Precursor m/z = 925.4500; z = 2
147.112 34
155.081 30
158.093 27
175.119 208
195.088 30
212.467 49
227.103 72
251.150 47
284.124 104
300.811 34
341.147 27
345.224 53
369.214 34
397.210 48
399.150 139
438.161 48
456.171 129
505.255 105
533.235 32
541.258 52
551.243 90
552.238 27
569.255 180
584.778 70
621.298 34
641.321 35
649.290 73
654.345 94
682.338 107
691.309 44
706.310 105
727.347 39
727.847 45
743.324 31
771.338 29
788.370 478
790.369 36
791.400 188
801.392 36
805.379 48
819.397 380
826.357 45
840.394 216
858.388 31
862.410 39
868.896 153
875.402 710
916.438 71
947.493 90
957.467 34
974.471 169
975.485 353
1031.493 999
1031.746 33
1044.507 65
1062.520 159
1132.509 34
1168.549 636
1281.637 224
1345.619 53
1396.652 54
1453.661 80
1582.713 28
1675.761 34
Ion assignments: 155.081 -> GP internal, 158.093 -> y1-NH3, 175.119 -> y1, 195.088 -> HG internal, 227.103 -> PE internal, 251.150 -> LH internal, 284.124 -> GPE internal, 341.147 -> GPEG internal, 345.224 -> y3, 369.214 -> a4, 397.210 -> b4, 399.150 -> PEGD internal, 505.255 -> y4, 541.258 -> a6, 551.243 -> b6-H2O, 569.255 -> b6, 584.778 -> y11++, 641.321 -> y12++, 649.290 -> PEGDLH internal, 654.345 -> a7, 682.338 -> b7, 691.309 -> y6, 727.347 -> y14++, 727.847 -> y14++ M+1, 771.338 -> y7-NH3, 788.370 -> y7, 791.400 -> a8, 801.392 -> b8-H2O, 819.397 -> b8, 840.394 -> y16++, 868.896 -> y17++, 875.402 -> y8, 916.438 -> p-H2O++, 947.493 -> a10, 957.467 -> b10-H2O, 974.471 -> y9, 975.485 -> b10, 1031.493 -> y10, 1044.507 -> b11-H2O, 1062.520 -> b11, 1168.549 -> y11, 1281.637 -> y12, 1345.619 -> b14, 1396.652 -> y13, 1453.661 -> y14, 1582.713 -> y15, 1675.761 -> b17
Proposed sequence: IGPEGDLHGVSPGEC[Carbamidomethyl]AVR
Chance of being right: 0.99
Elemental formula: C77H124N24O27S; Calculated mass: 1848.8788 Da; Precursor error: +3.6 ppm; Cleavages seen: 15 of 17; Precursor neutral mass: 1848.885 Da; Termini: one end was not made by the enzyme

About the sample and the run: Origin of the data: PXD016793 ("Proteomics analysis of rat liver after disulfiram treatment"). Sampled organism(s): Rattus norvegicus. Digestion of the proteins employed trypsin. Which instrument and fragmentation? Q Exactive and HCD.